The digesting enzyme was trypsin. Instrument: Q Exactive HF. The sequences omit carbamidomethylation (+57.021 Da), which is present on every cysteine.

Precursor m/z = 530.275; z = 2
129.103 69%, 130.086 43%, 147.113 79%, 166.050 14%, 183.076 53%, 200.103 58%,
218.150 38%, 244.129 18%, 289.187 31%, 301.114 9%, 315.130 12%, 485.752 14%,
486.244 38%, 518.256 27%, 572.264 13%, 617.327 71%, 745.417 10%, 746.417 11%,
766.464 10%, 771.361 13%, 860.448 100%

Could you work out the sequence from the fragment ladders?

The precursor has m/z 530.275 and charge 2+, which gives a neutral mass of 1058.535 Da.

y ladder from the C-terminus, baseline water + proton = 19.018:
y1 147.113: +128.095 = K
y2 218.150: +71.037 = A
y3 289.187: +71.037 = A
y5 518.256: +229.069 = a gap consistent with D + N
y6 617.327: +99.071 = V
y7 745.417: +128.090 = K
y8 860.448: +115.031 = D
Step from the final y ion to the whole peptide (MH+): 199.09 = a gap consistent with A + Q

The b-ion series, read from the N-terminus, with a start of 1.007 (one proton):
b2 200.103: +199.096 = a gap consistent with A + Q
b3 315.130: +115.027 = D
b 771.361: +456.231 = a gap, left open
Between the last b ion and the whole peptide (MH+ - H2O): 270.17 = a gap, left open

Result: <gap 199.096>DKV<gap 229.069>AAK, incomplete where a mass is shown.

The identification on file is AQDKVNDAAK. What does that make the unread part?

AQ accounts for the 199.096 gap (calc. 199.096).
ND accounts for the 229.069 gap (calc. 229.070).
The whole peptide comes to 1058.536 Da, against 1058.535 measured.

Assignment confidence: confident
Labelled peaks:
y1 147.113
y2 218.150
y3 289.187
y5 518.256
y6 617.327
y7 745.417
y8 860.448
b2 200.103
b3 315.130
b7 771.361
y1-H2O 129.103
y1-NH3 130.086
y9-H2O++ 485.752
y9-NH3++ 486.244
b2-NH3 183.076
DK internal 244.129
NDA internal 301.114